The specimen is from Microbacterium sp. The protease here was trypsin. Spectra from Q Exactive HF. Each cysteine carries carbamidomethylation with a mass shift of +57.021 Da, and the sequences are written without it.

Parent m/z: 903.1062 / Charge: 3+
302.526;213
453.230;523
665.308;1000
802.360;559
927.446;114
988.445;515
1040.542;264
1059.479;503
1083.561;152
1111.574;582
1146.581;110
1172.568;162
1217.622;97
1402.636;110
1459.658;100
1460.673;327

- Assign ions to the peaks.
  y3 (453.230) | y5 (665.308) | y6 (802.360) | y7 (988.445) | y8 (1059.479) | y9 (1172.568) | y11 (1402.636) | y12 (1459.658) | b8 (927.446) | b9 (1040.542) | b10 (1111.574)

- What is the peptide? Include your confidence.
  DGELRDQLLAHGTELAWHPDFMR
Match confidence: very high

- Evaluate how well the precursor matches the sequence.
  With a calculated m/z of 903.1064, the error comes to -0.2 ppm.

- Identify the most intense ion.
  The ion y5 accounts for m/z 665.308: the last 5 residues (PDFMR), charge 1+.

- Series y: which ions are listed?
  y3, y5, y6, y7, y8, y9, y11 and y12.

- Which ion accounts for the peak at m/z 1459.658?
  m/z 1459.658 = y12; the last 12 residues (GTELAWHPDFMR), charge 1+.